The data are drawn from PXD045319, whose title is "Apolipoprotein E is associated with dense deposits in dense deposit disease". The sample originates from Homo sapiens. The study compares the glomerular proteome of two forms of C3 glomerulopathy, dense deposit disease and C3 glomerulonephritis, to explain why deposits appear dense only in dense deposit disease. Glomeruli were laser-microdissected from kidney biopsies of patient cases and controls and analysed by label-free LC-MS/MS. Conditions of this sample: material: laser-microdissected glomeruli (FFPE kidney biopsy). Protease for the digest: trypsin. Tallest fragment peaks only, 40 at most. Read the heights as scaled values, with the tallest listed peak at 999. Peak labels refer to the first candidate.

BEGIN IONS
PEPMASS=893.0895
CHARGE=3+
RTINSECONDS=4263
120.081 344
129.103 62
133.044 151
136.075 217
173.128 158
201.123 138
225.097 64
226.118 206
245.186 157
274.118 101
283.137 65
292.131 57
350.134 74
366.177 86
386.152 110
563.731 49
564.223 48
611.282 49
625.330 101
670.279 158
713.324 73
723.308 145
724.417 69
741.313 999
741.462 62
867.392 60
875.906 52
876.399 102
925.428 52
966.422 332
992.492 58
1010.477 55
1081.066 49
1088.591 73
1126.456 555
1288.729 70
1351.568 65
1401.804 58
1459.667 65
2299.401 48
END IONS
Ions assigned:
| m/z | ion |
|---|---|
| 245.186 | y2 |
| 225.097 | b2 |
| 670.279 | b6 |
| 741.313 | b7 |
| 966.422 | b9 |
| 1126.456 | b10 |
| 563.731 | b10 2+ |
| 1351.568 | b12 |
| 925.428 | b17 2+ |
| 723.308 | b7-H2O |
| 713.324 | a7 |
| 173.128 | SL-CO internal |
| 201.123 | SL internal |
| 226.118 | PQ internal |
| 274.118 | GFS-H2O internal |
| 283.137 | PQG internal |
| 292.131 | GFS internal |
| 350.134 | YEG internal |
| 386.152 | PQC[Carbamidomethyl] internal |
| 625.330 | PQGTLQ internal |
| 120.081 | F immonium |
| 133.044 | C(cam) immonium |
| 136.075 | Y immonium |
Top hit: HSQTTDAPQC[Carbamidomethyl]PQGTLQVYEGFSLL (90%)
Molecular formula: C116H177N31O40S; Precursor mass error: -0.9 ppm; Cleavages seen: 8 of 23; Species: Homo sapiens; Precursor neutral mass: 2676.247 Da; Peptide ends: one end was not made by the enzyme